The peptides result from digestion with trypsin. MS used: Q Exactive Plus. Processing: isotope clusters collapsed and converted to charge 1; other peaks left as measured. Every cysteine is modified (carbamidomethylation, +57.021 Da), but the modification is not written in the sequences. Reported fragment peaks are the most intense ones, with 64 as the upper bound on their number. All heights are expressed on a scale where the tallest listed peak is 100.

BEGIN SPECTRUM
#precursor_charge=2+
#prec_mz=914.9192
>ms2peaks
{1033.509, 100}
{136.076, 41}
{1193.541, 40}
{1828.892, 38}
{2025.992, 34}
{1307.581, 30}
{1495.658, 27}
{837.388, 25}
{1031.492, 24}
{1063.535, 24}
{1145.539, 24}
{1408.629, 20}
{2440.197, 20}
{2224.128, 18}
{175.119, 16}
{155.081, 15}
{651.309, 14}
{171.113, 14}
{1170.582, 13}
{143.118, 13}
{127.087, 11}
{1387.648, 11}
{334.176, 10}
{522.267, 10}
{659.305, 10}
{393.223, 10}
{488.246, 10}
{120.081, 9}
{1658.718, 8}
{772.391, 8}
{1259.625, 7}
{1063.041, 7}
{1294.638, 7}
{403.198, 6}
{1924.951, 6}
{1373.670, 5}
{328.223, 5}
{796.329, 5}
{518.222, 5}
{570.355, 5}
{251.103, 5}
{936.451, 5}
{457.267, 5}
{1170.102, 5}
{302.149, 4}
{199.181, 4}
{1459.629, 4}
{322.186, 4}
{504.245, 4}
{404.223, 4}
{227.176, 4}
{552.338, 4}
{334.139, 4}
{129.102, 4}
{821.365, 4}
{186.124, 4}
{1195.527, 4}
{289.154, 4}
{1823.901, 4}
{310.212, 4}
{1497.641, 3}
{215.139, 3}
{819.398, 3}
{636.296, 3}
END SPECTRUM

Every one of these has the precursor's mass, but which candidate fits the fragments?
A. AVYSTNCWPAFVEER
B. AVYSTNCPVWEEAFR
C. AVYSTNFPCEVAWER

It is B, AVYSTNCPVWEEAFR.

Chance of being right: 0.99
Peak labels:
1033.509	y8+
136.076	imm Y
1193.541	y9+
1307.581	b11+
1495.658	y12+
837.388	y6+
1408.629	y11+
175.119	y1+
651.309	y5+
171.113	b2+
143.118	a2+
334.176	b3+
522.267	y4+
393.223	y3+
120.081	imm F
1658.718	y13+
403.198	b4-H2O+
796.329	b7+
251.103	YS internal
936.451	y7+
322.186	y2+
504.245	b5-H2O+
636.296	b6+